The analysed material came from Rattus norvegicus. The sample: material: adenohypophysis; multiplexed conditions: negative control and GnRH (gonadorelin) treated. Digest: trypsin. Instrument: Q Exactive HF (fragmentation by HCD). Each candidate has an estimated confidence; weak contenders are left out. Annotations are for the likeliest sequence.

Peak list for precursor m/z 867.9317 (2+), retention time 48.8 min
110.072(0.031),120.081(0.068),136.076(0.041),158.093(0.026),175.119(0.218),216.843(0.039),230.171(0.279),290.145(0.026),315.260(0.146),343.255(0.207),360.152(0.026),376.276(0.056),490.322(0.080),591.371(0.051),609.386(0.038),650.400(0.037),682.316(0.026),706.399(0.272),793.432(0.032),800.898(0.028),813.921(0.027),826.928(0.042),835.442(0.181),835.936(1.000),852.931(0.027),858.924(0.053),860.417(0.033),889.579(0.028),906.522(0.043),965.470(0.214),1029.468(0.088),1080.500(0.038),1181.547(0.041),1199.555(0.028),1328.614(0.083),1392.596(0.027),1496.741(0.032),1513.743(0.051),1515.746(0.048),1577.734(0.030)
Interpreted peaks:
imm(F)	120.081
y1-NH3	158.093
y1	175.119
whole tag	230.171
y2	290.145
a1	315.260
b1	343.255
y3-NH3	360.152
b2	490.322
b3	591.371
y6	682.316
b4	706.399
b5	793.432
precursor-CH4SO++	835.936
precursor-H2O++	858.924
b6	906.522
y9-CH4SO	965.470
y9	1029.468
y10-CH4SO	1080.500
y11-CH4SO	1181.547
y12-CH4SO	1328.614
b12-CH4SO	1496.741
Possible sequences: {"[+229.1629]-IFTN[+0.9840]SLM[+15.9949]FGTSDR": 0.99}
Mods: a TMT 6/10/11-plex tag on the N-terminus, deamidation on N4 and oxidation on M7
Mass error: -0.5 ppm
Intensity explained: 79%
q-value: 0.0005
Taxon: Rattus norvegicus
Measured neutral mass: 1733.849 Da
Order taken from the database: F8-S11